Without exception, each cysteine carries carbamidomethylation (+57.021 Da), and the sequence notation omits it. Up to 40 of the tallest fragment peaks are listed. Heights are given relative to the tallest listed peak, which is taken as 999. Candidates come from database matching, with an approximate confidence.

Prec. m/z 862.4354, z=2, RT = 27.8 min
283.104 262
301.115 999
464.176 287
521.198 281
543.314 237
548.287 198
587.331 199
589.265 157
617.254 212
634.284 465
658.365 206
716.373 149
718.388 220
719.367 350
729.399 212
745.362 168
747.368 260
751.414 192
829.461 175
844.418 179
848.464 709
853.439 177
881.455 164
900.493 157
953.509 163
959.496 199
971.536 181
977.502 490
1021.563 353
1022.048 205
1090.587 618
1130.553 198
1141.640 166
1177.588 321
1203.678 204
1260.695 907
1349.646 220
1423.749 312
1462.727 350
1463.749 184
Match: DGQYGLIEPHAPAIAAT (99%)
Molecular formula: C77H118N20O25
Calculated monoisotopic mass: 1722.8577 Da
Bond coverage: 10 of 16
From protein: Ribosome hibernation promoting factor (yfiA, Q1DDE8)
Observed mass: 1722.856 Da
Ions assigned: 301.115 b3 | 1260.695 y13 | 848.464 y9 | 1090.587 y11 | 977.502 y10 | 634.284 b6 | 1462.727 b14 | 719.367 a7 | 1423.749 y14 | 464.176 b4 | 521.198 b5 | 283.104 b3-H2O | 747.368 b7 | 543.314 y6 | 1349.646 b13 | 617.254 b6-NH3 | 1203.678 y12 | 587.331 internal PHAPAI | 959.496 y10-H2O | 751.414 y8 | 853.439 parent-H2O++

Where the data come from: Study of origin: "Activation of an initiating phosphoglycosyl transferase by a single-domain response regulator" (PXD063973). Organism(s): Myxococcus xanthus DK 1622. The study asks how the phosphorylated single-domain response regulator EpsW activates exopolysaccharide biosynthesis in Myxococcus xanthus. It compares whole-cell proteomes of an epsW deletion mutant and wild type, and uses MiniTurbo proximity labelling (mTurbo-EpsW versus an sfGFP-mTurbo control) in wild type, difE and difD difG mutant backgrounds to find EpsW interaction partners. Conditions of this sample: strain: DK1622 background; material: cells. Enzymatic digestion was performed using trypsin. Instrument used: Orbitrap Exploris 480. Fragmentation used: HCD.